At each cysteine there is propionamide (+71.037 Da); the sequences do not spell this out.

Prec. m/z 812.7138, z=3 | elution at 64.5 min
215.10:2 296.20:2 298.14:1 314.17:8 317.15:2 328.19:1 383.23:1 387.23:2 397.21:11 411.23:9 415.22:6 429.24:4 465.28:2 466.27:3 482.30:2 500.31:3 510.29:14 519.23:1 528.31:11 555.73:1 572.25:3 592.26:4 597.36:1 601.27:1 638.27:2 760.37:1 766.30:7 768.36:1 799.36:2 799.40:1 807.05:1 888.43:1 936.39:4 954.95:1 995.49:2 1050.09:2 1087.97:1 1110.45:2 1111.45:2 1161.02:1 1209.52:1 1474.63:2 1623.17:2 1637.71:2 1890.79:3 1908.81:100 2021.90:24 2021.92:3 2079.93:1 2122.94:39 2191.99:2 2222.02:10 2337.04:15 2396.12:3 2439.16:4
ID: VDVTLPSSYHGAVCGLCGNMDR [0.99]
Intensity explained: 82%
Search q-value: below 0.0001
Species: Homo sapiens
Precursor neutral mass: 2435.120 Da
Peak labels: 215.10 b2 | 314.17 b3 | 397.21 b4-H2O | 415.22 b4 | 429.24 internal-DVTL | 500.31 a5 | 510.29 b5-H2O | 528.31 b5 | 555.73 y9^2+ | 572.25 internal-PSSYH | 592.26 y5 | 766.30 y6 | 807.05 prec-NH3^3+ | 936.39 y8 | 1110.45 y9 | 1111.45 y9 isotope | 1209.52 y10 | 1474.63 y13 | 1637.71 y14 | 1890.79 y17-H2O | 1908.81 y17 | 2021.90 y18 | 2122.94 y19 | 2222.02 y20 | 2337.04 y21

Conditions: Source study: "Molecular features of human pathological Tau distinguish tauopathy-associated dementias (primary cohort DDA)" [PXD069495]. Organism(s): Homo sapiens. Recorded for this sample: material: cerebral cortex; clinical group: Alzheimer disease; extract: sarkosyl-insoluble fraction. Protease for the digest: trypsin. The mass spectrometer used for acquisition was timsTOF Pro.